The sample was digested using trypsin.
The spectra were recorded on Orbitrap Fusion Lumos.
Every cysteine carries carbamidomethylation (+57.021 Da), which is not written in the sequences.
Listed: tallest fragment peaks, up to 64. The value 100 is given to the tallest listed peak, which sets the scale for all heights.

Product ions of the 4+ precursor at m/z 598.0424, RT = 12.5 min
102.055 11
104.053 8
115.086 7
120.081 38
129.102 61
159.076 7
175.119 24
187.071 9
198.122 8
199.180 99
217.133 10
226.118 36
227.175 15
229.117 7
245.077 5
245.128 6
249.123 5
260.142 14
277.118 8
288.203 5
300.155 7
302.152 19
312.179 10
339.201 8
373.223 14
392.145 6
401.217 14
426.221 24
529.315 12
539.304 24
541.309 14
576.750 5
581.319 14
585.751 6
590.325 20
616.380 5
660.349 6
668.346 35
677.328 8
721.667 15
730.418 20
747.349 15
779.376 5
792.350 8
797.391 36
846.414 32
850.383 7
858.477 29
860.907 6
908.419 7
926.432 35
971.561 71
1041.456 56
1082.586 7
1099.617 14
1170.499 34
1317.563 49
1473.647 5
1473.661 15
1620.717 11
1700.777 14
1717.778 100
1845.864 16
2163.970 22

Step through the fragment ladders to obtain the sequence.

At charge 4+, a precursor m/z of 598.0424 gives a neutral mass of 2388.140 Da.

y ions, from the C-terminus, starting at water plus a proton (19.018):
y1 175.119: +156.101 = R
y2 312.179: +137.060 = H
y3 426.221: +114.042 = N
y4 539.304: +113.083 = L/I
y5 668.346: +129.042 = E
y6 797.391: +129.045 = E
y7 926.432: +129.041 = E
y8 1041.456: +115.024 = D
y9 1170.499: +129.043 = E
y10 1317.563: +147.064 = F
y ion 1473.661: +156.098 = a gap that may be R, or G + V (this step gives no order)
y ion 1620.717: +147.056 = F
y ion 1717.778: +97.061 = P
y ion 1845.864: +128.086 = K
Remaining mass between the last y ion and MH+: 543.28 = a gap of unknown composition

These steps get as far as [gap 543.28]KPF[gap 156.098]FEDEEELNHR, leaving the gaps open. L stands for leucine or isoleucine, which have the same mass.

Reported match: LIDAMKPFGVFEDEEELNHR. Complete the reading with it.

- LIDAM: calculated 543.273, observed 543.28
- GV: calculated 156.090, observed 156.098
The peptide's calculated mass is 2388.142 Da.

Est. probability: 99%
Fragment annotation: 1717.778 (y14), 199.180 (a2), 1041.456 (y8), 1317.563 (y10), 120.081 (immonium F), 797.391 (y6), 668.346 (y5), 926.432 (y7), 1170.499 (y9), 175.119 (y1), 539.304 (y4), 426.221 (y3), 302.152 (internal PFG), 1845.864 (y15), 1473.661 (y12), 721.667 (y18^3), 227.175 (b2), 373.223 (internal KPF), 401.217 (internal PFGV), 260.142 (internal MK), 102.055 (immonium E), 1620.717 (y13), 217.133 (internal PF-CO), 312.179 (y2), 187.071 (internal DA), 104.053 (immonium M), 277.118 (internal FE), 677.328 (internal PFGVFE), 300.155 (internal IDA), 229.117 (internal ID), 908.419 (y7-H2O), 159.076 (internal DA-CO), 850.383 (y14-H2O^2), 392.145 (internal FED), 585.751 (y9^2), 245.128 (internal PF), 245.077 (internal ED), 249.123 (internal FE-CO), 576.750 (y9-H2O^2), 779.376 (y6-H2O)